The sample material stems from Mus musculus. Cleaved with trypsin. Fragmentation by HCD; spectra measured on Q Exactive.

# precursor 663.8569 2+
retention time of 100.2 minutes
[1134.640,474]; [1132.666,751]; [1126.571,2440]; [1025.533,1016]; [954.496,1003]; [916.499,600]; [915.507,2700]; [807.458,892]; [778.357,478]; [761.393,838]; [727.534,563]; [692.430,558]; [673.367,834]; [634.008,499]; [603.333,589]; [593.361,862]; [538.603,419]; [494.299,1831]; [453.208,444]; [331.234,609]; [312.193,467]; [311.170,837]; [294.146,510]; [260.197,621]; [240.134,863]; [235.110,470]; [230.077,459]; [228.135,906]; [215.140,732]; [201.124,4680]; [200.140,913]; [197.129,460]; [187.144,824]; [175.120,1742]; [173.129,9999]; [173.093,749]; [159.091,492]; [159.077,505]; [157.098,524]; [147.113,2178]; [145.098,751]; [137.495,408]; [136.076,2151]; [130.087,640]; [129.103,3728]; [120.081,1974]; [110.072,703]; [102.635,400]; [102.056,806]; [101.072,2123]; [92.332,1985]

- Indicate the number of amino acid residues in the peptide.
  A total of 12 residues.

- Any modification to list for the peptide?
  Yes, the peptide bears oxidation on M5.

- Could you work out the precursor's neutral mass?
  M = (m/z − 1.00728) × 2 = 1325.699 Da.

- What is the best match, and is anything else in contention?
  TVTAM[+15.9949]DVVYALK (confident)

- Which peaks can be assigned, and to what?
  - y1, 147.113
- y2, 260.197
- y3, 331.234
- y4, 494.299
- y5, 593.361
- y6, 692.430
- y7, 807.458
- y8, 954.496
- y9, 1025.533
- y10, 1126.571
- b2, 201.124
- y1-H2O, 129.103
- y1-NH3, 130.087
- a2, 173.129
- int(TA-CO), 145.098
- int(TA), 173.093
- int(YA), 235.110
- immonium Y, 136.076

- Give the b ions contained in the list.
  b2.

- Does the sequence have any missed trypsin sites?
  Count: 0.

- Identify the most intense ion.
  That peak, m/z 173.129, is a2: the first 2 residues (TV), charge 1+, minus CO.